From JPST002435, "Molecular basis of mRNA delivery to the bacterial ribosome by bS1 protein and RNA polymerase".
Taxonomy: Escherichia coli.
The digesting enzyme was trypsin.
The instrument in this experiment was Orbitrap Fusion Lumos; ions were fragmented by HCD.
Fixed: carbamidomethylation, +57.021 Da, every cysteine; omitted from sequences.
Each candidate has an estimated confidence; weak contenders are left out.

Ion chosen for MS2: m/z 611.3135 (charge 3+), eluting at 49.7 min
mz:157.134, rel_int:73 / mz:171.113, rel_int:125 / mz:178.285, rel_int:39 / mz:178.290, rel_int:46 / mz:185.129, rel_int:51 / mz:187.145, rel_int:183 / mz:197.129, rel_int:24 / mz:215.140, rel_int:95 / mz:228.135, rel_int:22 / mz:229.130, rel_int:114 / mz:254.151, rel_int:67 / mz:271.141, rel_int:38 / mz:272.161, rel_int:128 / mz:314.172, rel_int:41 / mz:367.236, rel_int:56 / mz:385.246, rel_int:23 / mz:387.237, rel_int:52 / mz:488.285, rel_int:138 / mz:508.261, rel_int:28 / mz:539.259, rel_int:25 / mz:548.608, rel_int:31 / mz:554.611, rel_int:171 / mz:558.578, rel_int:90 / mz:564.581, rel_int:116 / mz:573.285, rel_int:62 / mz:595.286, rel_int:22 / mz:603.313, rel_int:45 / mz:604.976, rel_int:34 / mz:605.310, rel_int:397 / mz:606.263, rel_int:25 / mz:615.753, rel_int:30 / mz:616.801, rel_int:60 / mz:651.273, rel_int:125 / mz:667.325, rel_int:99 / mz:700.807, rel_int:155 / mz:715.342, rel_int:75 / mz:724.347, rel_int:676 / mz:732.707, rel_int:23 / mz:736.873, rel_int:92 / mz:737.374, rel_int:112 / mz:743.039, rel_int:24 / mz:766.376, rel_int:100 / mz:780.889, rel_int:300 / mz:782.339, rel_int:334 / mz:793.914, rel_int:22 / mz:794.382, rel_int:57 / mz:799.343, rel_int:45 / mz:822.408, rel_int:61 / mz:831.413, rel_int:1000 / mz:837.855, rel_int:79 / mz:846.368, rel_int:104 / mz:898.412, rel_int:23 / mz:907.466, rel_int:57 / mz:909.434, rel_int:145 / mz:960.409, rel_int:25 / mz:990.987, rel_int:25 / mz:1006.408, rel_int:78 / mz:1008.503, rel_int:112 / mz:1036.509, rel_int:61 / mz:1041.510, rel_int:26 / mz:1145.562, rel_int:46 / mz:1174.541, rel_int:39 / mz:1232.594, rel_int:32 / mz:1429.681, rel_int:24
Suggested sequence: GITINTSHVE(+14.02)YDTPTR(+14.02)
Assignment confidence: probable, 90%
PTMs: methylation on E10 and methylation on R16
Chemical formula: C79H126N22O28
Precursor error: +4.1 ppm
Intensity explained: 65%
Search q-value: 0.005
Organism: Escherichia coli
Order taken from the database: G1-I2, P14-T15
Fragment annotation: 171.113 = b2; 187.145 = int. IT-CO; 197.129 = int. IT-H2O; 215.140 = int. IT; 228.135 = int. IN; 254.151 = b3-H2O; 272.161 = b3; 367.236 = b4-H2O; 385.246 = b4; 387.237 = y3; 488.285 = y4; 554.611 = y14^3; 573.285 = y9^2; 603.313 = y5; 605.310 = p-H2O^3; 616.801 = y10^2; 667.325 = y11^2; 715.342 = y12-H2O^2; 724.347 = y12^2; 766.376 = y6; 780.889 = y13^2; 822.408 = b15^2; 831.413 = y14^2; 909.434 = y7; 1008.503 = y8; 1145.562 = y9; 1232.594 = y10; 1429.681 = y12-H2O